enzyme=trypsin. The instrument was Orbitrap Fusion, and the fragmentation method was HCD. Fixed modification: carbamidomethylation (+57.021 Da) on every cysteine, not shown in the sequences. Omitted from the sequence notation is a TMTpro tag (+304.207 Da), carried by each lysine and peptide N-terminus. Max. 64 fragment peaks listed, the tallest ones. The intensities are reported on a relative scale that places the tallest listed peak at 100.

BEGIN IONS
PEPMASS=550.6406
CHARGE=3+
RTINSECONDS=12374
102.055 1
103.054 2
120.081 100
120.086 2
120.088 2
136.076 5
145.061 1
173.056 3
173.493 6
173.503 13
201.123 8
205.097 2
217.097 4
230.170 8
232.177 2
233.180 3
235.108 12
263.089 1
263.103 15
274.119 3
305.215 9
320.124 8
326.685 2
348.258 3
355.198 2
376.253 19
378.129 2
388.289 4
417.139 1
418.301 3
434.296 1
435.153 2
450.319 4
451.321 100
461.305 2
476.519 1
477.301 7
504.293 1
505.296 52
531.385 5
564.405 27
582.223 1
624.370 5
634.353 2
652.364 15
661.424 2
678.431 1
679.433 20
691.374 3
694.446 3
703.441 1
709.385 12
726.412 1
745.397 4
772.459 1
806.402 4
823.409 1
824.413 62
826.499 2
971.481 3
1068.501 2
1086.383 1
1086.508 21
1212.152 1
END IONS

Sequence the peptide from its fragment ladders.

Converting the precursor at m/z 550.6406 (3+) to neutral mass gives 1648.900 Da.

y series, C-terminal end first, starting from the mass of water plus a proton (19.018):
y1 451.321: +432.303 = K(+304.21)
y2 564.405: +113.084 = L/I
y3 679.433: +115.028 = D
y4 826.499: +147.066 = F
End of the y ladder to MH+: 823.41 = an unresolved gap

b-ion ladder, read starting at the N-terminus, from a single proton (1.007):
b1 376.253: +375.246 = A with the terminal +304.21
b2 505.296: +129.043 = E
b3 652.364: +147.068 = F
b4 709.385: +57.021 = G
b5 824.413: +115.028 = D
b6 971.481: +147.068 = F
b7 1086.508: +115.027 = D
From the end of the b ladder to the whole peptide (MH+, less water): 545.39 = perhaps K(+304.21) + L/I (order unknown)

Peptide match AEFGDFDIK; calc. mass 1648.896 Da. The mass differences alone cannot distinguish L from I.

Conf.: very strong
Peaks accounted for: {"451.321": "y1", "120.081": "immonium F", "824.413": "b5", "505.296": "b2", "564.405": "y2", "1086.508": "b7", "679.433": "y3", "376.253": "b1", "652.364": "b3", "263.103": "int. DF", "709.385": "b4", "235.108": "int. DF-CO", "305.215": "whole tag", "320.124": "int. FGD", "477.301": "a2", "624.370": "a3", "806.402": "b5-H2O", "348.258": "a1", "173.056": "int. GD", "971.481": "b6", "691.374": "b4-H2O", "378.129": "int. DFD", "435.153": "int. GDFD", "661.424": "y3-H2O", "205.097": "int. FG", "1068.501": "b7-H2O", "826.499": "y4", "634.353": "b3-H2O", "145.061": "int. GD-CO", "102.055": "immonium E", "434.296": "y1-NH3"}